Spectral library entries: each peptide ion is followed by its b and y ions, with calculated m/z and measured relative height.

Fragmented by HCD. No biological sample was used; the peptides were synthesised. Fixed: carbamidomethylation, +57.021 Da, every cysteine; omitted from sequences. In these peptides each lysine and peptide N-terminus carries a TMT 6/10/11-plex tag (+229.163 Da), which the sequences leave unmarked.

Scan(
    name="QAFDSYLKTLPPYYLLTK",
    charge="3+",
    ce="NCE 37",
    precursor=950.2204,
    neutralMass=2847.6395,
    mass=np.array([358.23, 376.28, 429.27, 477.32, 576.33, 590.41, 612.37, 691.36, 703.49, 706.40, 756.93, 778.39, 813.47, 862.00, 866.55, 898.06, 941.46, 1029.62, 1054.54, 1073.58, 1079.65, 1126.67, 1223.72, 1336.81, 1411.80, 1512.85]),
    int=np.array([27, 37, 21, 42, 7, 42, 46, 41, 25, 58, 100, 6, 93, 6, 18, 8, 11, 9, 9, 6, 6, 23, 74, 8, 4, 5]),
    label=["b1", "y1", "b2", "y2", "b3", "y3", "y8++", "b4", "y4", "b8++", "b9++", "b5", "b10++", "b11++", "y5", "y11++", "b6", "y6", "b7", "b14++", "y14++", "y7", "y8", "y9", "b8", "b9"]
)

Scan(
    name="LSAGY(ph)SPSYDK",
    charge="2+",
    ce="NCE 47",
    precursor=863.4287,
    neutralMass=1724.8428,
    mass=np.array([343.25, 376.28, 430.29, 491.30, 501.32, 558.34, 654.37, 741.40, 801.37, 838.45, 888.41, 925.48]),
    int=np.array([88, 100, 64, 17, 24, 40, 8, 4, 7, 14, 3, 4]),
    label=["b1", "y1", "b2", "y2", "b3", "b4", "y3", "y4", "b5", "y5", "b6", "y6"]
)

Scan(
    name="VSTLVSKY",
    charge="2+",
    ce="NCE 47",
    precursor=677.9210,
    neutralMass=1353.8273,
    mass=np.array([182.08, 329.24, 416.27, 517.32, 539.34, 626.37, 630.40, 725.44, 729.47, 816.50, 838.52]),
    int=np.array([4, 58, 58, 100, 20, 32, 50, 12, 22, 9, 6]),
    label=["y1", "b1", "b2", "b3", "y2", "y3", "b4", "y4", "b5", "b6", "y5"]
)

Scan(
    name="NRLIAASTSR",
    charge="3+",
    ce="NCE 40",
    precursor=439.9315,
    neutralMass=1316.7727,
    mass=np.array([175.12, 250.66, 262.15, 307.20, 344.21, 363.20, 363.74, 399.26, 434.78, 450.23, 478.30, 487.79, 500.31, 521.27, 528.82, 592.30, 613.40, 705.39, 797.52, 818.47, 868.56]),
    int=np.array([100, 56, 11, 11, 19, 10, 12, 23, 19, 33, 19, 2, 3, 44, 3, 79, 2, 32, 7, 19, 3]),
    label=["y1", "b2++", "y2", "b3++", "b1", "y3", "b4++", "b5++", "b6++", "y4", "b7++", "y9++", "b2", "y5", "b8++", "y6", "b3", "y7", "b5", "y8", "b6"]
)

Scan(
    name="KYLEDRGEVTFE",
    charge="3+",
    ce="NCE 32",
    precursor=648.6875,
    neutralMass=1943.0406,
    mass=np.array([148.06, 294.22, 295.13, 375.75, 396.18, 432.29, 496.81, 554.33, 587.43, 632.38, 725.41, 774.94, 825.47, 837.41, 899.00, 952.44, 992.62, 1081.48, 1107.65, 1194.56, 1357.63]),
    int=np.array([64, 36, 100, 26, 9, 31, 36, 69, 7, 14, 75, 44, 82, 31, 16, 19, 5, 12, 6, 9, 8]),
    label=["y1", "b1++", "y2", "b2++", "y3", "b3++", "b4++", "b5++", "b1", "b6++", "b8++", "b9++", "b10++", "y7", "b11++", "y8", "b4", "y9", "b5", "y10", "y11"]
)

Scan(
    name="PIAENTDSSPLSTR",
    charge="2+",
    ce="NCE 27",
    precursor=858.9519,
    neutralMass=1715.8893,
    mass=np.array([175.12, 276.17, 363.20, 440.31, 511.34, 573.34, 640.39, 660.37, 747.40, 754.43, 855.48, 862.43, 963.47, 970.50, 1057.54, 1077.52, 1144.57, 1206.56, 1277.60, 1354.71]),
    int=np.array([19, 4, 7, 41, 20, 11, 27, 6, 100, 11, 7, 7, 6, 59, 4, 13, 13, 10, 12, 4]),
    label=["y1", "y2", "y3", "b2", "b3", "y5", "b4", "y6", "y7", "b5", "b6", "y8", "y9", "b7", "b8", "y10", "b9", "y11", "y12", "b11"]
)

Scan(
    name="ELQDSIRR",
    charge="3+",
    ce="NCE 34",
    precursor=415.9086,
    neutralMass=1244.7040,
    mass=np.array([166.11, 175.12, 222.66, 266.17, 323.69, 331.22, 359.21, 387.71, 444.26, 444.30, 472.30, 531.34, 536.30, 600.36, 646.36, 715.38, 774.42, 802.41, 887.51, 915.50]),
    int=np.array([2, 59, 5, 100, 3, 25, 79, 4, 13, 10, 48, 6, 6, 13, 3, 35, 3, 5, 2, 2]),
    label=["y2++", "y1", "y3++", "y4++", "y5++", "y2", "b1", "y6++", "y7++", "y3", "b2", "y4", "b7++", "b3", "y5", "b4", "y6", "b5", "y7", "b6"]
)

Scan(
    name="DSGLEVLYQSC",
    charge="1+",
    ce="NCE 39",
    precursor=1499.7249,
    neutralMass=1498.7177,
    mass=np.array([179.05, 266.08, 345.20, 432.23, 489.25, 602.33, 731.38, 830.45, 943.53, 1106.59]),
    int=np.array([4, 2, 24, 13, 34, 40, 100, 30, 10, 1]),
    label=["y1", "y2", "b1", "b2", "b3", "b4", "b5", "b6", "b7", "b8"]
)